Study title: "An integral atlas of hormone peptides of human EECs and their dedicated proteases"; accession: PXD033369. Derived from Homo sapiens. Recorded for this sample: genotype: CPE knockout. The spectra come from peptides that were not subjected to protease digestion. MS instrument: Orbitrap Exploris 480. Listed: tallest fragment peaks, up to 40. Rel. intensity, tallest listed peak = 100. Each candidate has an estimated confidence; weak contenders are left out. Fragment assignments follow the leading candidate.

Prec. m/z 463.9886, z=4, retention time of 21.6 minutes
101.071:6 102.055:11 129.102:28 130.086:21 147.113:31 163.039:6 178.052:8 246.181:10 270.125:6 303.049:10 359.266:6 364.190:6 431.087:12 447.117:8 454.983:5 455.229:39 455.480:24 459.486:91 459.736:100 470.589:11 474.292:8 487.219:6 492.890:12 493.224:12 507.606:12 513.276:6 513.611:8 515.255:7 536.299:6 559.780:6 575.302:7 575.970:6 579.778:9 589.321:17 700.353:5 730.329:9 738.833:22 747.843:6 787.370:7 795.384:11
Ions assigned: 101.071 Imm-Q, 102.055 a1, 129.102 y1-H2O, 130.086 y1-NH3, 147.113 y1, 246.181 y2, 359.266 y3, 459.486 p-H2O 4+, 459.736 p-NH3 4+, 470.589 y12 3+, 474.292 y4, 513.276 y13 3+, 513.611 y13 3+ isotope, 559.780 b9-H2O 2+, 575.302 y14 3+, 589.321 y5, 700.353 y6-NH3, 738.833 b12-H2O 2+, 747.843 b12 2+, 795.384 b13-H2O 2+
Putative peptide: EWQHRAKEAQDDLVK (prob. 99%)
Calculated monoisotopic mass: 1851.9228 Da
Precursor error: +1.4 ppm
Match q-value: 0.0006
Protein match: Ezrin (EZR, P15311)